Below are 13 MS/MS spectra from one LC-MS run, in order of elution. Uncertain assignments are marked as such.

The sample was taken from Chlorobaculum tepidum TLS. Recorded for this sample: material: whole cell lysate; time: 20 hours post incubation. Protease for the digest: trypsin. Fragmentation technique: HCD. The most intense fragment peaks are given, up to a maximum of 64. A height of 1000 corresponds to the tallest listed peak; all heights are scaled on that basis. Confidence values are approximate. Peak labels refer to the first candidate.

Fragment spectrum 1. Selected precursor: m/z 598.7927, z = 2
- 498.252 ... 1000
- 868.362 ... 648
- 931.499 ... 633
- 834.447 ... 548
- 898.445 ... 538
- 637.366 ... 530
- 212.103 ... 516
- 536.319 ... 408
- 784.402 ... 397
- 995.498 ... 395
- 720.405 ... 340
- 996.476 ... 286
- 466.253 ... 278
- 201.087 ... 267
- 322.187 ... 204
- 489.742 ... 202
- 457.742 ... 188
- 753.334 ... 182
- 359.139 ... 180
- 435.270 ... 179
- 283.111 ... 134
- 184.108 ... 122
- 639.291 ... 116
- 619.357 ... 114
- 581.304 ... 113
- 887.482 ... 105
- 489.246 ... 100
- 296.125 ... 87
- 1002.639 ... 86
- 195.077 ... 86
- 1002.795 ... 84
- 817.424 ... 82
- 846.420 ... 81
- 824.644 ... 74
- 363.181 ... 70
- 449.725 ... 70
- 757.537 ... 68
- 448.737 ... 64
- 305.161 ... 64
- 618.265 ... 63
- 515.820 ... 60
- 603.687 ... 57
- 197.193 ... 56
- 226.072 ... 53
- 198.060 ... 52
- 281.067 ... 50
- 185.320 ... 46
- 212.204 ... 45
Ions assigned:
868.362	y7
753.334	y6
639.291	y5
363.181	y3
Sequences that fit:
* SLKDNFEGMR [90%]
Species: Chlorobaculum tepidum
Likely also present: AEPNM[Oxidation]TTIFR/2 at m/z 598.29, with b2 201.087, y2 322.187, y3 435.270, y4 536.319, y5 637.366, y6 784.402, y7 898.445, y8 995.498

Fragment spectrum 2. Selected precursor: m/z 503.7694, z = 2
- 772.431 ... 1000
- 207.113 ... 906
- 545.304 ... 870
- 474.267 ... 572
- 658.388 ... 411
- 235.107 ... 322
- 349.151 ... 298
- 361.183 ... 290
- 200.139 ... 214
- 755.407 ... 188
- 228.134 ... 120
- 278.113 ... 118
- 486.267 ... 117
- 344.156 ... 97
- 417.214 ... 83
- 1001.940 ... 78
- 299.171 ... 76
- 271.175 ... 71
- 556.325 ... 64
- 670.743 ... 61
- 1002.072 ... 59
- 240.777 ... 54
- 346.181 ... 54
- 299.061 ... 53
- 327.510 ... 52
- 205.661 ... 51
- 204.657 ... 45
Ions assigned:
772.431	y7
207.113	a2
545.304	y5
474.267	y4
658.388	y6
235.107	b2
349.151	b3
361.183	y3
200.139	int NL-28
755.407	y7-17
228.134	int NL
278.113	int YN
344.156	y3-17
299.171	int NLA
Sequences that fit:
* AYNLAIGER [99%]
Species: Chlorobaculum tepidum

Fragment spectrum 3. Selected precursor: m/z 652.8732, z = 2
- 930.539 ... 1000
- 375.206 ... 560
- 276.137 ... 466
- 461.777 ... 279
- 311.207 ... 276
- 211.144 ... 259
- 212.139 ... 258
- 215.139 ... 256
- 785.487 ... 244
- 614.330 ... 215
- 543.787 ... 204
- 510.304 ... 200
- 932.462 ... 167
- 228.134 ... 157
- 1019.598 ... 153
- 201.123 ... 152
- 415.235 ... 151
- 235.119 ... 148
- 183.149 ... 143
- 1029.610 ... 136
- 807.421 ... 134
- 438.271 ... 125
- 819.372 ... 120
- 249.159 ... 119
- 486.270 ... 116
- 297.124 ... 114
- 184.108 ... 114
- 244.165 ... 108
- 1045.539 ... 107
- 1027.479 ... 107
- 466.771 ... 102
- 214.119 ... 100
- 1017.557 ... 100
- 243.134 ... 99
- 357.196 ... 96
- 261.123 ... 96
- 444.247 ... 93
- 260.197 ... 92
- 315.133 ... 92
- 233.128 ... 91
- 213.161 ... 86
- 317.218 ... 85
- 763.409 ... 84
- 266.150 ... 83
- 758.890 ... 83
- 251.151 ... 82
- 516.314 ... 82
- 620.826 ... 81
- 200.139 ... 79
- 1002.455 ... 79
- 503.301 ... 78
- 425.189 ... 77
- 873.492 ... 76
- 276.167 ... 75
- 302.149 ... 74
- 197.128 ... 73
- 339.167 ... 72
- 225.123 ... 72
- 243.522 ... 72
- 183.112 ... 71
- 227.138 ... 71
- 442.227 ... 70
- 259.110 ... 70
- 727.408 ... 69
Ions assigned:
930.539	y9
375.206	b3
276.137	b2
311.207	b3-64
212.139	b2-64
614.330	int PFGIAQ
415.235	int PFGI
1029.610	y10
486.270	int PFGIA
357.196	b3-18
317.218	y3
516.314	y5
302.149	int PFG
259.110	b2-17
Sequences that fit:
* M[Oxidation]KVPFGIAQIGK [90%]
Species: Chlorobaculum tepidum

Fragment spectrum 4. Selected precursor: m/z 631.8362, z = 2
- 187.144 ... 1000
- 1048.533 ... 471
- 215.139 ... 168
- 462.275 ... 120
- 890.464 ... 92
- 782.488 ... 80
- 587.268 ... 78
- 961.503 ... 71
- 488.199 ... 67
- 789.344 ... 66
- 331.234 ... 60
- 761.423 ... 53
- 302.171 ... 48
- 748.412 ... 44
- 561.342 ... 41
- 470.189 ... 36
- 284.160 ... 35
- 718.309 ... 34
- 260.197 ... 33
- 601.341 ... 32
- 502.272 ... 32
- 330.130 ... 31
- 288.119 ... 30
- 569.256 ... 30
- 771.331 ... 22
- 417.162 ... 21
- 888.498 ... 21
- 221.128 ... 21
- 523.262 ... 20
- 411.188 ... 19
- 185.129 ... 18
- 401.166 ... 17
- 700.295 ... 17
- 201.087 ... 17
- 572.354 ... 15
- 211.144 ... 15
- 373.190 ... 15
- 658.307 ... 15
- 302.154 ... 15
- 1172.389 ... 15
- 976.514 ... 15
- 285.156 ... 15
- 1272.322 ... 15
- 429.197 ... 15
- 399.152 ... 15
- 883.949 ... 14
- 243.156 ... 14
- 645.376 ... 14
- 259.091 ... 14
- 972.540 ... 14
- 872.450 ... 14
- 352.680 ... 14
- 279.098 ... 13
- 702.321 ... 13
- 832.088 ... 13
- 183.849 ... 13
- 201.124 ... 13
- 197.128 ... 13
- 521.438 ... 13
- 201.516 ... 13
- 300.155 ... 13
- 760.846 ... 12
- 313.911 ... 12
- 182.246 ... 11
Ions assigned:
187.144	a2
1048.533	y10
215.139	b2
462.275	y4
890.464	y8
961.503	y9
331.234	y3
761.423	y7
302.171	b3
561.342	y5
284.160	b3-18
260.197	y2
330.130	int AEE
288.119	int SAE
417.162	int SAEE
185.129	int AI
401.166	int AEEA
201.087	int AE
373.190	int AVMA
302.154	int AVM
429.197	int EEAV
259.091	int EE
872.450	y8-18
201.124	int IS
197.128	b2-18
300.155	int EAV
Sequences that fit:
* TISAEEAVMAIK [99%]
Species: Chlorobaculum tepidum

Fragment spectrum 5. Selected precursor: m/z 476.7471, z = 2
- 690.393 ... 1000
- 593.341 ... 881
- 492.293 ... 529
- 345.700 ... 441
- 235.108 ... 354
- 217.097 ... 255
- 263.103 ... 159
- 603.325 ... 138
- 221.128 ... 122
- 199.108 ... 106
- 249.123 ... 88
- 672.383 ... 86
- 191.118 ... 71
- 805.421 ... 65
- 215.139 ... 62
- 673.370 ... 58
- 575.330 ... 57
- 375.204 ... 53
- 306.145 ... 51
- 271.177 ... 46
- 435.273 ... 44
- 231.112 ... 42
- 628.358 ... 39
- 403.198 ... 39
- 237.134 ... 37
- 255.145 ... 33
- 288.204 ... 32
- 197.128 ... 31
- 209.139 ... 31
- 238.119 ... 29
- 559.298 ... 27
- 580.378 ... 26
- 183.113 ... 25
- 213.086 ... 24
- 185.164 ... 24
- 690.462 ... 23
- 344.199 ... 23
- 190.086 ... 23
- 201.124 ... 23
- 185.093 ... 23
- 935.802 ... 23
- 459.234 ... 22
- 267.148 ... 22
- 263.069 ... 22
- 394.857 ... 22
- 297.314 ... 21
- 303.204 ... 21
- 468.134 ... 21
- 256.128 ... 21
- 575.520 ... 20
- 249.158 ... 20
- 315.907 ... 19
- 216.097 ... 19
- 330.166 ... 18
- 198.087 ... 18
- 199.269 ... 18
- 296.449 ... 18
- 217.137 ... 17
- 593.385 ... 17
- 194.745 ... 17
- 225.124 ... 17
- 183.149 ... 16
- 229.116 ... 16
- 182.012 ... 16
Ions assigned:
690.393	y6
593.341	y5
492.293	y4
345.700	y6^2
235.108	a2
263.103	b2
199.108	int PT
672.383	y6-18
805.421	y7
673.370	y6-17
575.330	y5-18
306.145	int TGF
271.177	y2-17
435.273	y3
403.198	int PTGF
288.204	y2
238.119	int PTG-18
213.086	int DP
185.093	int DP-28
256.128	int PTG
Sequences that fit:
* FDPTGFLR [99%]
Species: Chlorobaculum tepidum

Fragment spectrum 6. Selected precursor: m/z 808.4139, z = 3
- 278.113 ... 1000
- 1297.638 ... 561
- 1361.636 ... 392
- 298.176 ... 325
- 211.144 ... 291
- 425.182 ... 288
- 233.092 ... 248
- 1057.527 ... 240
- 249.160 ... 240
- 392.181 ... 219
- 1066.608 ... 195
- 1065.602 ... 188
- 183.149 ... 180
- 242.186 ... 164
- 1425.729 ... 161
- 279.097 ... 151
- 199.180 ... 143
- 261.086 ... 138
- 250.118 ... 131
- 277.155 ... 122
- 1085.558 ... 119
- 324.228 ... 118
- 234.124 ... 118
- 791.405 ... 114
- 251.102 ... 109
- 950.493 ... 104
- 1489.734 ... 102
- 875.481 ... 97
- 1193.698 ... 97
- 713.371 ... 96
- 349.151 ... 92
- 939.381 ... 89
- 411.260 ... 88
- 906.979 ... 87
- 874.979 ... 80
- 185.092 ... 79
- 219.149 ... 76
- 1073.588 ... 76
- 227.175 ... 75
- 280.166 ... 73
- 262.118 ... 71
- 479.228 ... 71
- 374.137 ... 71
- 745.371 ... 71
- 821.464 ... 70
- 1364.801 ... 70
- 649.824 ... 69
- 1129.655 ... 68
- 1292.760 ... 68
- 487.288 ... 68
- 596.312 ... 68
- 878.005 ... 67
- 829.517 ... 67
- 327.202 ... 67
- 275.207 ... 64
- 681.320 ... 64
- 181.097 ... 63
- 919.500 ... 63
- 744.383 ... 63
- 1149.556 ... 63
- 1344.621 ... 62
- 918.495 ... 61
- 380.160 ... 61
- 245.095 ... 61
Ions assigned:
278.113	b2
1297.638	y11-64
1361.636	y11
298.176	int SPI
425.182	b3
242.186	y2-18
1425.729	y12-64
261.086	b2-17
250.118	a2
1085.558	y9-64
324.228	int PII
950.493	y16^2
1489.734	y12
875.481	y15-64^2 isotope
713.371	y12-64^2
411.260	int SPII
906.979	y15^2
874.979	y15-64^2
280.166	int SPI-18
745.371	y12^2
681.320	y11^2
1149.556	y9
1344.621	y11-17
918.495	y16-64^2
Sequences that fit:
* YNFVSPIIKPDNM[Oxidation]EREDVLK [90%]
Species: Chlorobaculum tepidum

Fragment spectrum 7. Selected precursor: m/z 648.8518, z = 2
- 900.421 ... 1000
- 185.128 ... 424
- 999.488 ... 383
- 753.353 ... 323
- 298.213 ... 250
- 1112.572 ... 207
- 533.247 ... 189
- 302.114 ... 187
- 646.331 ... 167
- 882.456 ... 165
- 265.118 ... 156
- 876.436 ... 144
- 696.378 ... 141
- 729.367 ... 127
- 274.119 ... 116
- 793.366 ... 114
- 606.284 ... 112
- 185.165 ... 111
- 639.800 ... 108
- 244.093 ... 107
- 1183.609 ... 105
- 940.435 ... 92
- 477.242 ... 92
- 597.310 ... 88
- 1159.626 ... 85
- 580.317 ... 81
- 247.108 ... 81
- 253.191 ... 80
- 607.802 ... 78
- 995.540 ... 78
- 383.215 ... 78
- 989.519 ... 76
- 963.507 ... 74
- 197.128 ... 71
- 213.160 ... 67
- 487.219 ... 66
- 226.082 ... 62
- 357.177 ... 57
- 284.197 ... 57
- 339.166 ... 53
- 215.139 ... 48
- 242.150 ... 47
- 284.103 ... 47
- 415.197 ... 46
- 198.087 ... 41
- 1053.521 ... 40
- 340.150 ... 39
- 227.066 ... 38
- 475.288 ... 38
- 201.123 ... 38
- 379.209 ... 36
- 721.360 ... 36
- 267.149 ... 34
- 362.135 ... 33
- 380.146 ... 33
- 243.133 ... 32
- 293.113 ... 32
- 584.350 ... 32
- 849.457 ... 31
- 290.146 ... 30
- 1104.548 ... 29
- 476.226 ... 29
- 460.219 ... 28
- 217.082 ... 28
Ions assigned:
900.421	y7
185.128	b2
999.488	y8
753.353	y6
298.213	b3
1112.572	y9
606.284	y5
185.165	int LV-28
1183.609	y10
477.242	y4
213.160	int LV
284.197	int ALV
460.219	y4-17
Sequences that fit:
* IALVFFENSTR [99%]
Species: Chlorobaculum tepidum
Likely also present: QDLFM[Oxidation]LGWDR/2 at m/z 648.81, with b2 244.093, y2 290.146, b3 357.177, y3 476.226, y4 533.247, y5 646.331, y6 793.366, y7 940.435, y8 1053.521

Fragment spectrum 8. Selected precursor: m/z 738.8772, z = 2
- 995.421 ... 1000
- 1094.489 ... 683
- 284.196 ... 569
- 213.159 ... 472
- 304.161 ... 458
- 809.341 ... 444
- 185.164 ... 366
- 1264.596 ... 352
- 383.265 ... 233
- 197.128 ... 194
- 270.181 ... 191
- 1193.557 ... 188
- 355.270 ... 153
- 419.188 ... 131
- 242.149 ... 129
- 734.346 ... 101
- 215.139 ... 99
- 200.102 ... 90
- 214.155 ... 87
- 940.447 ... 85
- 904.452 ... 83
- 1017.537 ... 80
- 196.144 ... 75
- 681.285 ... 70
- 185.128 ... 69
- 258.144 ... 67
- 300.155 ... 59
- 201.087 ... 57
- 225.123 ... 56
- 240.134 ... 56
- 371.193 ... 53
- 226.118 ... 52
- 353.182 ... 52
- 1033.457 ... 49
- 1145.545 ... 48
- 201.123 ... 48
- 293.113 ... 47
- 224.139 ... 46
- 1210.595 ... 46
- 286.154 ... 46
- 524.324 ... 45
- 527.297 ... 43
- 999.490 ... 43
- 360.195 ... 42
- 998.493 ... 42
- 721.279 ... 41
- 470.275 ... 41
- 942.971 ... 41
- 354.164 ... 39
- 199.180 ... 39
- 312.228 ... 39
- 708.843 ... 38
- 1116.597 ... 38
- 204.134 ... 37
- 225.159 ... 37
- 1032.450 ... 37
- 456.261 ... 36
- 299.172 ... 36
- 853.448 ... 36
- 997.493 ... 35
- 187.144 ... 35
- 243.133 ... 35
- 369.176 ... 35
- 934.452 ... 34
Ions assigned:
995.421	y8
1094.489	y9
284.196	b3
213.159	b2
304.161	y2
809.341	y7
185.164	a2
1264.596	y11
383.265	b4
270.181	int VAV
1193.557	y10
355.270	a4
419.188	y3
681.285	y5
286.154	int VW
721.279	y6-17
456.261	int AVVW
Sequences that fit:
* LVAVVWAGFDDER [99%]
Species: Chlorobaculum tepidum

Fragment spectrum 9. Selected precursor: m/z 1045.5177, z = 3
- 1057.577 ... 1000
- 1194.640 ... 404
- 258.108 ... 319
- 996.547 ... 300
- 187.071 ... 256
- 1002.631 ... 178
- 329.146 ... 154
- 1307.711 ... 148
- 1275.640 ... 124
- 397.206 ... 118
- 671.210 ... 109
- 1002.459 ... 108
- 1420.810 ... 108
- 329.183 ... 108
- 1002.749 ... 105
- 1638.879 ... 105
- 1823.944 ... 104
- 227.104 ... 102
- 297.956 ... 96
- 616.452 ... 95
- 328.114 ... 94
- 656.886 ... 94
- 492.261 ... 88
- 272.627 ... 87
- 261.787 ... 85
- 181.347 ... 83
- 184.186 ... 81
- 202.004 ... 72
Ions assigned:
1057.577	y10
1194.640	y11
258.108	b3
187.071	b2
1307.711	y12
1420.810	y13
329.183	int VAAS
1638.879	y15
1823.944	y17
Sequences that fit:
* GEAVAASGAEYAAYNASMLLHPAGGPVQIYR [90%]
Species: Chlorobaculum tepidum

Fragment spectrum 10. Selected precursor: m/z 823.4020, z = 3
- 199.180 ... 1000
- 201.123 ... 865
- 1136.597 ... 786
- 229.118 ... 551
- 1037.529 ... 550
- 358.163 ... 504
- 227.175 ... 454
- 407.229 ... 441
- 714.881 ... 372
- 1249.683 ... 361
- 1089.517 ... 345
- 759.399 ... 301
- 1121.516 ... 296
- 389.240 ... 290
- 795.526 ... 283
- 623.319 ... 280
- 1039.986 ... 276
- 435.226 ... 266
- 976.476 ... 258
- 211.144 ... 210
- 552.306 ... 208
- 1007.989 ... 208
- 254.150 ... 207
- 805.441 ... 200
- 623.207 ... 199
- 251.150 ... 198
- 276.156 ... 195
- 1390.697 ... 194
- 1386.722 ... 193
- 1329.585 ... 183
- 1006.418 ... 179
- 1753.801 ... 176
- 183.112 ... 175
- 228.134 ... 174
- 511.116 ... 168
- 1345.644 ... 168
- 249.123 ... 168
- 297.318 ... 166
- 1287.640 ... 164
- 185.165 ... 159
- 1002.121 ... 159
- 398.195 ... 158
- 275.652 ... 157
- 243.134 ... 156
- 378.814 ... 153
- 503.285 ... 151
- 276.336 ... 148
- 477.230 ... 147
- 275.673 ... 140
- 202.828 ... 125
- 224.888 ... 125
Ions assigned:
199.180	a2
1136.597	y10
1037.529	y9
227.175	b2
1249.683	y11
1089.517	y19-64^2
1121.516	y19^2
623.319	y5
1039.986	y18^2
435.226	int IYTG
1007.989	y18-64^2
1386.722	y12
Sequences that fit:
* LIYTGM[Oxidation]EEEHIVSDVIYGVER [90%]
Species: Chlorobaculum tepidum

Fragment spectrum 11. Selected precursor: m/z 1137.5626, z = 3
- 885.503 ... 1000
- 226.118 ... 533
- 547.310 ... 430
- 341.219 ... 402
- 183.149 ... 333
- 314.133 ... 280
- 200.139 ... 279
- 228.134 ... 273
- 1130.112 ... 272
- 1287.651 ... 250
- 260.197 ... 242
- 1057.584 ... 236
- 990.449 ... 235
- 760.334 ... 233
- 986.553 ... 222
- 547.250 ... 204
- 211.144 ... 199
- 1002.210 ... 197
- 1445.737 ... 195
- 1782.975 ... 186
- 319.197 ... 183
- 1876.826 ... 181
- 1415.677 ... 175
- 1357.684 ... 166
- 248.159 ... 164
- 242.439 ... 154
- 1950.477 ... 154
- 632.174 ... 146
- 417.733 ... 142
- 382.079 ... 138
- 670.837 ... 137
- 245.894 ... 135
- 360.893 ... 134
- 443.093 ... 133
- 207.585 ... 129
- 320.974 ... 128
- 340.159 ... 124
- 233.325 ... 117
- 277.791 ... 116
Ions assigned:
885.503	y8
547.310	y5
314.133	b3
228.134	int LGG
260.197	y2
1057.584	y10
986.553	y9
547.250	int PSGYAA
1415.677	b14
1357.684	y13
670.837	y13-17^2
340.159	int GGPQ
Sequences that fit:
* SEPIPDPSGYAAMVVLGGPQSANDATPQITGELK [60%]

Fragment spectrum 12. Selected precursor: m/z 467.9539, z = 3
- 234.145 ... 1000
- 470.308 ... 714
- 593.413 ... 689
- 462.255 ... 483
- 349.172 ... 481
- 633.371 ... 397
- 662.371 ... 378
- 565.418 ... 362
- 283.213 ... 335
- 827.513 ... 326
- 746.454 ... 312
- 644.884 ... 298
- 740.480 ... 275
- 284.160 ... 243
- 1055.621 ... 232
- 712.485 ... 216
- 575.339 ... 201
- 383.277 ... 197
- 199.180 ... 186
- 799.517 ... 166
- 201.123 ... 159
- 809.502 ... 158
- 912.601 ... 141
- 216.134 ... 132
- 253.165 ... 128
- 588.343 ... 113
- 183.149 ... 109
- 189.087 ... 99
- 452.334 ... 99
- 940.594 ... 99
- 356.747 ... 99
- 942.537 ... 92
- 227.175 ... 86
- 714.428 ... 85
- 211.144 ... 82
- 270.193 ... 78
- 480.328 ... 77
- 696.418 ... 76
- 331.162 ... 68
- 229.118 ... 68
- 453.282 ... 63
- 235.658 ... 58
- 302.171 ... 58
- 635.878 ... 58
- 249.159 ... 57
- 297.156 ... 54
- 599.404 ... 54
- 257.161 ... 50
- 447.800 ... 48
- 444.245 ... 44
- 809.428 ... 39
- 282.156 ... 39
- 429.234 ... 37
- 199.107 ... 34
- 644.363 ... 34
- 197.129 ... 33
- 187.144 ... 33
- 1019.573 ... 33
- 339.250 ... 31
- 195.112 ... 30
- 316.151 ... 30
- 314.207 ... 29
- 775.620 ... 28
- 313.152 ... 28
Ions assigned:
234.145	y2
593.413	b5
462.255	y4
349.172	y3
662.371	y6
565.418	a5
827.513	b7
644.884	y11^2
740.480	b6
712.485	a6
575.339	y5
383.277	b3
199.180	a2
799.517	a7
201.123	int SL
809.502	b7-18
912.601	a8
216.134	y2-18
588.343	y10^2
183.149	int PL-28
452.334	a4
940.594	b8
227.175	b2
211.144	int PL
270.193	int LR
480.328	b4
331.162	y3-18
229.118	int ID
635.878	y11-18^2
444.245	y4-18
429.234	int SLID
644.363	y6-18
1019.573	y9
316.151	int IDS
314.207	int SLI
Sequences that fit:
* ILRPLFSLIDSK [99%]
Species: Chlorobaculum tepidum

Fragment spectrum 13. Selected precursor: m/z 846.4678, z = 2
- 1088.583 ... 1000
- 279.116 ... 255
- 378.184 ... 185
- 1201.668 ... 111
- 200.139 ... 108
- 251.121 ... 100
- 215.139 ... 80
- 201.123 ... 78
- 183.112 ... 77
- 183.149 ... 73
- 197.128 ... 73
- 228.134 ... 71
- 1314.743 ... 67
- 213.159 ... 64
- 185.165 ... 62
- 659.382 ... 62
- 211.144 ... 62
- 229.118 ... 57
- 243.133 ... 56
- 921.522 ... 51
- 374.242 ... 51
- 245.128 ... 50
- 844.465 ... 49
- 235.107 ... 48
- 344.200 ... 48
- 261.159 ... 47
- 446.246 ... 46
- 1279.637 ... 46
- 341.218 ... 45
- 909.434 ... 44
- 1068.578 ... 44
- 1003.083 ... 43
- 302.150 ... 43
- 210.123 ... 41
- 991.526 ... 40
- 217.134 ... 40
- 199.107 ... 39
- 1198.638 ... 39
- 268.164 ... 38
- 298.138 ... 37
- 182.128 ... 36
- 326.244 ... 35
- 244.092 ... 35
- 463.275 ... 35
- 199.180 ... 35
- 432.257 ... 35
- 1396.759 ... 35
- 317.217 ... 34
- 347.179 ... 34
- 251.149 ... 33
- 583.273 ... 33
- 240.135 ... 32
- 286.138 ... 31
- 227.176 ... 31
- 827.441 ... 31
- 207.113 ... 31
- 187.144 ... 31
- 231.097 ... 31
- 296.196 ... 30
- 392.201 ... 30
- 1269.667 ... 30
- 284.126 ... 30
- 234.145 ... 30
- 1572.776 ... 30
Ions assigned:
1088.583	y11
279.116	b2
378.184	b3
1201.668	y12
251.121	a2
183.149	int LP-28
1314.743	y13
213.159	int VL
185.165	int VL-28
211.144	int LP
245.128	y2-17
844.465	y9
344.200	int MVL
302.150	int PFG
991.526	y10
326.244	int VLL
199.180	int LL-28
432.257	y4
227.176	int LL
827.441	y9-17
Sequences that fit:
* FMVLLPFGGGQIAVSR [90%]
Species: Chlorobaculum tepidum